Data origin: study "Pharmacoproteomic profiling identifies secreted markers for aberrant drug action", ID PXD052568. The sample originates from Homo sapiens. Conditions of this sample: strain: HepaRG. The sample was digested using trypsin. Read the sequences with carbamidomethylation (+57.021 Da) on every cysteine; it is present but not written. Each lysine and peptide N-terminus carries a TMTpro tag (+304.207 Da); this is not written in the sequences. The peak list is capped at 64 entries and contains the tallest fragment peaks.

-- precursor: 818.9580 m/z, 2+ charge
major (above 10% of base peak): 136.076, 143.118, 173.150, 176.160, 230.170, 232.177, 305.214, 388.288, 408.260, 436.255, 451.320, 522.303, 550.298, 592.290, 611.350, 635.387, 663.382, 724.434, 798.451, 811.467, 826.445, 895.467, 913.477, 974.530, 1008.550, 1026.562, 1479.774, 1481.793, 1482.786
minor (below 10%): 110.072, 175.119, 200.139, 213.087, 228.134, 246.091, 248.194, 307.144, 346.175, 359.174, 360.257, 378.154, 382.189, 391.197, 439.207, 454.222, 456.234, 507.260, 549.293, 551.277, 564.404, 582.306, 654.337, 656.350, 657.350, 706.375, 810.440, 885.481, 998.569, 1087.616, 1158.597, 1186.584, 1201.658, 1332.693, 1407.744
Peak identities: {"y1+ +K": 451.320, "y2+ +C": 611.350, "y3+ +L": 724.434, "y4+ +S": 811.467, "y5+ +Y": 974.530, "y6+ +L": 1087.616, "y7+ +N": 1201.658, "b1+ +M": 436.255, "b2+ +N": 550.298, "b3+ +L": 663.382, "b4+ +Y": 826.445, "b5+ +S": 913.477, "b6+ +L": 1026.562, "b7+ +C": 1186.584, "b5-H2O+": 895.467, "b6-H2O+": 1008.550, "a1+": 408.260, "a2+": 522.303, "a3+": 635.387, "a4+": 798.451, "a5+": 885.481, "a6+": 998.569, "a7+": 1158.597, "precursor-NH3++": 810.440, "internal NL-CO": 200.139, "internal NL": 228.134, "internal NLY": 391.197, "imm. Y": 136.076, "whole tag": 305.214}
Call: MNLYSLCK
ID confidence: 99%
Molecular formula: C60[13C]14H123N13[15N]4O19S2 | Error: +2.5 ppm | Matched intensity: 72% | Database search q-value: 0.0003 | Source protein: Serine/threonine-protein kinase Nek7 (NEK7, Q8TDX7) | Position in protein: 241-248 | Order not fixed by the main ion series: none